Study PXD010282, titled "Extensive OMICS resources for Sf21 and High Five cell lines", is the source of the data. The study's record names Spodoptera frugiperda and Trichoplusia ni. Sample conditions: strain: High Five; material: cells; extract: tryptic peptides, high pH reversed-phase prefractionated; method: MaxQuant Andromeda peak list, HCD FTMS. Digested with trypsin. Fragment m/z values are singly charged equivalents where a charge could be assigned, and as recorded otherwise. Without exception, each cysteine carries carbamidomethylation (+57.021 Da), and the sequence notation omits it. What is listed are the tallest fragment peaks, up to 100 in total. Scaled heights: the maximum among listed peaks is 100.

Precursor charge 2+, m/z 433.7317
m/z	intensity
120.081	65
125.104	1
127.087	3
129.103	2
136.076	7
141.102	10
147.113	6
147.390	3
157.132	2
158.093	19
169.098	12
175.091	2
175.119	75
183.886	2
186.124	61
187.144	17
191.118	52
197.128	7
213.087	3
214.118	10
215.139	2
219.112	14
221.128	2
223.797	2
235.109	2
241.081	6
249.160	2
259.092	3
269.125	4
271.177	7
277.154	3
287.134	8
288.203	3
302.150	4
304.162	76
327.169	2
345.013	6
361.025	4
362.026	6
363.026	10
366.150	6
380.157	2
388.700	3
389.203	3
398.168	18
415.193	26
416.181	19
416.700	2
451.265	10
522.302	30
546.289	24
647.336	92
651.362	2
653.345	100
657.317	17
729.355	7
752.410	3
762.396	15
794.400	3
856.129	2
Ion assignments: 136.08 immonium Y, 158.09 y1-NH3, 175.12 y1, 186.12 a2, 214.12 b2, 271.18 y2-NH3, 288.20 y2, 302.15 internal VMA, 366.15 internal MAY, 451.27 y3, 522.30 y4, 653.35 y5, 752.41 y6
Match: NVMAYLR
P(correct): 90%
Also possible: NVMSFLR (prob. 10%)
Another sequence also explains some of the peaks.
Modified residues: none | Share of listed intensity explained: 37% | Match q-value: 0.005 | Observed mass: 865.449 Da